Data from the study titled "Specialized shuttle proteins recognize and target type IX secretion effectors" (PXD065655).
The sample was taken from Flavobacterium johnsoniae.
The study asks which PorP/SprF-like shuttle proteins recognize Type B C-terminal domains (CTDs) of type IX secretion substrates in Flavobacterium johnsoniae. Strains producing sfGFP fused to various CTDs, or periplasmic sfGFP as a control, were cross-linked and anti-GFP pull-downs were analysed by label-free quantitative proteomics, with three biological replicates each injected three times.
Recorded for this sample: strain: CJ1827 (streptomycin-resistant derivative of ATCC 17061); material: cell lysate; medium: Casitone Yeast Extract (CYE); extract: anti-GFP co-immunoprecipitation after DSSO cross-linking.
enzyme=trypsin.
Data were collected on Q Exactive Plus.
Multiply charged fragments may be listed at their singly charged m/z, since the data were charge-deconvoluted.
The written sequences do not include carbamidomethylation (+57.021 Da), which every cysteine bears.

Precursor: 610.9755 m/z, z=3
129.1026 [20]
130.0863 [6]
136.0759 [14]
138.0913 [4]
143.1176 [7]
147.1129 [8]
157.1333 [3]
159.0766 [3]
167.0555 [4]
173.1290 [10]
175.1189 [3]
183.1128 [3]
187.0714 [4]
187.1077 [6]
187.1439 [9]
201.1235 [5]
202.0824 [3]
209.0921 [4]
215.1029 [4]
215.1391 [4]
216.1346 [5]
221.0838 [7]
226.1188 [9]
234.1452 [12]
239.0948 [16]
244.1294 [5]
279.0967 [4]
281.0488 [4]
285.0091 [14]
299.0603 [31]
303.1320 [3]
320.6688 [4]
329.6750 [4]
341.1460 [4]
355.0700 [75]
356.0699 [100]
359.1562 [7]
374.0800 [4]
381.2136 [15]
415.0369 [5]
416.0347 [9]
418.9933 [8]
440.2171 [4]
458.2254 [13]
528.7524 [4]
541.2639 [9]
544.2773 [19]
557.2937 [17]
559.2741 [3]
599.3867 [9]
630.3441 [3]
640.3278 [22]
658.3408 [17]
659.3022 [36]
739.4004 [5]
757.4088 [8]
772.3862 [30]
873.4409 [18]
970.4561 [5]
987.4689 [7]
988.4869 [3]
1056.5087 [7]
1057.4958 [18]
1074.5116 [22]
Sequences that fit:
#1 DKDVVTVSNTLDYFSK 99%
Mods: none | Calculated mass: 1829.9047 Da | Share of listed intensity explained: 53% | Bonds covered: 13 of 15
What each peak is: 147.1129 y1; 234.1452 y2; 381.2136 y3; 544.2773 y4; 659.3022 y5; 772.3862 y6; 873.4409 y7; 1074.5116 y9; 244.1294 b2; 359.1562 b3; 458.2254 b4; 557.2937 b5; 658.3408 b6; 329.6750 b6^2; 757.4088 b7; 129.1026 y1-H2O; 130.0863 y1-NH3; 970.4561 y8-NH3; 1056.5087 y9-H2O; 528.7524 y9-H2O^2; 226.1188 b2-H2O; 341.1460 b3-H2O; 440.2171 b4-H2O; 640.3278 b6-H2O; 320.6688 b6-H2O^2; 739.4004 b7-H2O; 216.1346 a2; 630.3441 a6; 173.1290 VT-CO internal; 183.1128 VT-H2O internal; 187.1077 VS internal; 187.1439 TL-CO internal; 201.1235 VT internal; 202.0824 SN internal; 215.1029 DV internal; 215.1391 TL internal; 279.0967 DY internal; 303.1320 SNT internal; 136.0759 Imm-Y